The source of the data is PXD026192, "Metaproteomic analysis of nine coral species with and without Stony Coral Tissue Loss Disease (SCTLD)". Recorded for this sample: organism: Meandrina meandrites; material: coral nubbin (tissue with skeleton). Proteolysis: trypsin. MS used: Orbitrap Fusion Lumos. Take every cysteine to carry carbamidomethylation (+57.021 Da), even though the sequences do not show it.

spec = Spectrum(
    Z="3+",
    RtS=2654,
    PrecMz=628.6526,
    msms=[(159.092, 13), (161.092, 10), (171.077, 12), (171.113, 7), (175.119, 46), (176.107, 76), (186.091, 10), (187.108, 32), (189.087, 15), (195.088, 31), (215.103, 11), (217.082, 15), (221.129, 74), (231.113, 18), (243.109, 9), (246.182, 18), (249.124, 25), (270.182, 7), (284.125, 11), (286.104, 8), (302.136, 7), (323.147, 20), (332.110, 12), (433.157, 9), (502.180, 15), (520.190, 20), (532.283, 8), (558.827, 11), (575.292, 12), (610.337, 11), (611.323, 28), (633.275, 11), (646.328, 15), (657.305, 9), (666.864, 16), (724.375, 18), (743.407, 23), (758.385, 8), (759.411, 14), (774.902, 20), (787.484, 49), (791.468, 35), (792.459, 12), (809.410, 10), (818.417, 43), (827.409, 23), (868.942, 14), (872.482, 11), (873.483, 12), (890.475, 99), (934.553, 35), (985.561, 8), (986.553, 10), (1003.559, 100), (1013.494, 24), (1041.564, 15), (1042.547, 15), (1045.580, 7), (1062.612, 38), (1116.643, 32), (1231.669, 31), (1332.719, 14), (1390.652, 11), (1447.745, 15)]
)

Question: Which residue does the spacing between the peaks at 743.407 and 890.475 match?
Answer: Difference 147.068, in line with phenylalanine (F) (residue mass 147.068).

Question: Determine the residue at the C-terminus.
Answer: Lysine (K)

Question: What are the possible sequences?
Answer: FTSTDTDIIFN[Deamidated]RPEVK
Confidence in the match: probable

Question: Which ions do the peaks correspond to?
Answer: 1003.559 is y_8 | 890.475 is y_7 | 221.129 is a_2 | 818.417 is y_14^2 | 1116.643 is y_9 | 1231.669 is y_10 | 249.124 is b_2 | 743.407 is y_6 | 774.902 is y_13^2 | 246.182 is y_2 | 724.375 is y_12^2 | 231.113 is b_2-H2O | 666.864 is y_11^2 | 217.082 is int TD | 189.087 is int TS | 1447.745 is y_12 | 868.942 is y_15^2 | 1332.719 is y_11 | 171.077 is int TS-H2O | 332.110 is int DTD | 558.827 is y_9^2 | 809.410 is y_14-H2O^2 | 161.092 is int TS-CO | 433.157 is int TDTD

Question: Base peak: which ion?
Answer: The peak at m/z 1003.559 comes from y_8, that is, the last 8 residues (IFNRPEVK), charge 1+.

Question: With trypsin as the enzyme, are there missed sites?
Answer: No, none.

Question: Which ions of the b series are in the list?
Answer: b2.

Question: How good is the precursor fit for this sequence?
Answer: Calculated m/z: 628.6510; error: +2.5 ppm.